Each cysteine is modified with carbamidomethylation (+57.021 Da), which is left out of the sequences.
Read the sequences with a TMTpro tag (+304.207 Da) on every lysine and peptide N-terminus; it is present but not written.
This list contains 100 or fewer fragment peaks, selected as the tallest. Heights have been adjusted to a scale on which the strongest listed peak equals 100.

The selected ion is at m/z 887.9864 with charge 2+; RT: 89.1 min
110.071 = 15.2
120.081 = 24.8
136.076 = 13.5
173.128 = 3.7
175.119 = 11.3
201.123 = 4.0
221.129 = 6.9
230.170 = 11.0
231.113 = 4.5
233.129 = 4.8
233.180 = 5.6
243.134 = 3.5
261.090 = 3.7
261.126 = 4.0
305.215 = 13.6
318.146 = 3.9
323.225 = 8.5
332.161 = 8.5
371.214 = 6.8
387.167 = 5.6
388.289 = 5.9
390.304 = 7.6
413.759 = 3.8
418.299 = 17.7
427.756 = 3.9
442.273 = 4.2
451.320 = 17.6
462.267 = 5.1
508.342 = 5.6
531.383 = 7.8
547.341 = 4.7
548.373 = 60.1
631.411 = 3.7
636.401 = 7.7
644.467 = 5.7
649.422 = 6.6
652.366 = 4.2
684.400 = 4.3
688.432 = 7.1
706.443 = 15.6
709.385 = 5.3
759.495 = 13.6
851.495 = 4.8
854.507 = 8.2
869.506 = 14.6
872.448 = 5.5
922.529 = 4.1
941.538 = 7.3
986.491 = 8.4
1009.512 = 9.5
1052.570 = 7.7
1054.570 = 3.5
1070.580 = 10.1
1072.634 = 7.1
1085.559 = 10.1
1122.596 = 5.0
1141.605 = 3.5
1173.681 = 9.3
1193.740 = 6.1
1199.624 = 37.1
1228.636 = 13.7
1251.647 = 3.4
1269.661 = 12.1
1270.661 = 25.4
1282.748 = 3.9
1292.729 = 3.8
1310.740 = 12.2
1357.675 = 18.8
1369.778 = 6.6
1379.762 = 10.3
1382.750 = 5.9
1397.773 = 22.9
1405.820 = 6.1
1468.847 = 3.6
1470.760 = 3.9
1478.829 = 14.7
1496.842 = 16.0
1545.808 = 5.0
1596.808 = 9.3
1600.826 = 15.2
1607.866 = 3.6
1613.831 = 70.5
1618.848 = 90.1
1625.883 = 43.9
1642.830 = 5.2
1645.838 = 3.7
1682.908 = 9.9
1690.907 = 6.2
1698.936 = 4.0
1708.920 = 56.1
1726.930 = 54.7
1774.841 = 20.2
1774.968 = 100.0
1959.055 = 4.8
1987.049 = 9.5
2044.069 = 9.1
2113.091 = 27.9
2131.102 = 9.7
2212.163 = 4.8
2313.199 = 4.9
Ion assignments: [(175.119, "y1"), (1054.570, "y9"), (1141.605, "y10"), (1228.636, "y11"), (1357.675, "y12"), (418.299, "b1"), (547.341, "b2"), (1009.512, "b7"), (1122.596, "b8"), (1269.661, "b9"), (1382.750, "b10"), (1251.647, "b9-H2O"), (390.304, "a1"), (1774.968, "parent"), (120.081, "immonium F"), (305.215, "tag ion")]
Shortlist:
- IESSSNSLFLAFR (fairly confident)
PTMs: only the fixed ones; Chemical formula: C74[13C]7H128N18[15N]2O24; Error: -0.2 ppm; Share of listed intensity explained: 20%; Species: Rattus norvegicus; Precursor neutral mass: 1773.958 Da

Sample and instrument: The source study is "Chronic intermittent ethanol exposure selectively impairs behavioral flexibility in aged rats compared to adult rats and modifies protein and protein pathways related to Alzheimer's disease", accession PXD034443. Source species: Rattus norvegicus. Sample details: material: hippocampus; time: young adult (8 weeks old at start); tmt mix: ethanol gavage and water gavage rats; fraction: 12. Proteins were subjected to digestion with trypsin. What were the spectra measured on? Q Exactive HF.